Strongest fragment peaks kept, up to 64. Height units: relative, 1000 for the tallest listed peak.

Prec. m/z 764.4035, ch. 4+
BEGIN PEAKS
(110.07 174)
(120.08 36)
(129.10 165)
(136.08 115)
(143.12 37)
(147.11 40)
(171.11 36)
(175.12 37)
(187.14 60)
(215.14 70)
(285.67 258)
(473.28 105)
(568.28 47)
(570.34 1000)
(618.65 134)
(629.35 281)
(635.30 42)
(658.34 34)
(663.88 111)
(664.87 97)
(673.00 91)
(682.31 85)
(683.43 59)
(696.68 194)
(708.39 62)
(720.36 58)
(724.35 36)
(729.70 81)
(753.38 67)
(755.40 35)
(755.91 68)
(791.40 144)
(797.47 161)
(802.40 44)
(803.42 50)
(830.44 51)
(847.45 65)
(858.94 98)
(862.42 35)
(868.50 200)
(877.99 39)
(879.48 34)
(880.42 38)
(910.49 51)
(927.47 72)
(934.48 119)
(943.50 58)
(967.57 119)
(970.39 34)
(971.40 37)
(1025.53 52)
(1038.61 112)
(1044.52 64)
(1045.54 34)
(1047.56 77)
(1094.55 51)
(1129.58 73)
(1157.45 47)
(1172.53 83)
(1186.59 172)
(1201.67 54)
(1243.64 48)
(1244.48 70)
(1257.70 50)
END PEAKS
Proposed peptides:
- ITTHDNPTYEKFGVIHYAVANIPGAVAR, probability 99%
Modifications: none
Mass error: +4.1 ppm
Bond coverage: 18 of 27
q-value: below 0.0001
From protein: Alanine dehydrogenase (ald, Q6LX40)
Residues: 281-308
Taxon: Methanococcus maripaludis
Residues the ladder does not order: I1-T2, T3-D5, P7-T8, Y9-E10, G13-V14, G24-A27
Annotation: 110.07: imm. H, 120.08: imm. F, 136.08: imm. Y, 143.12: int(AV-CO), 171.11: int(AV), 175.12: y1, 187.14: a2, 215.14: b2, 285.67: y6++, 473.28: y5, 568.28: b5, 570.34: y6, 618.65: b16+++, 673.00: b17+++, 682.31: b6, 696.68: b18+++, 724.35: b12++, 729.70: b19+++, 753.38: b20+++, 791.40: b21+++, 797.47: y8, 802.40: b14++, 858.94: b15++, 868.50: y9, 877.99: y17++, 880.42: b8, 927.47: b16++, 967.57: y10, 1038.61: y11, 1044.52: b18++, 1172.53: b10, 1186.59: b21++, 1201.67: y12

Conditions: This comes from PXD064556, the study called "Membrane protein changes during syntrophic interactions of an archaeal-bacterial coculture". The study's record names Nitratidesulfovibrio vulgaris str. Hildenborough and Methanococcus maripaludis S2. Digested with trypsin. The fragmentation method was HCD, and the measurements were made on Orbitrap Exploris 480.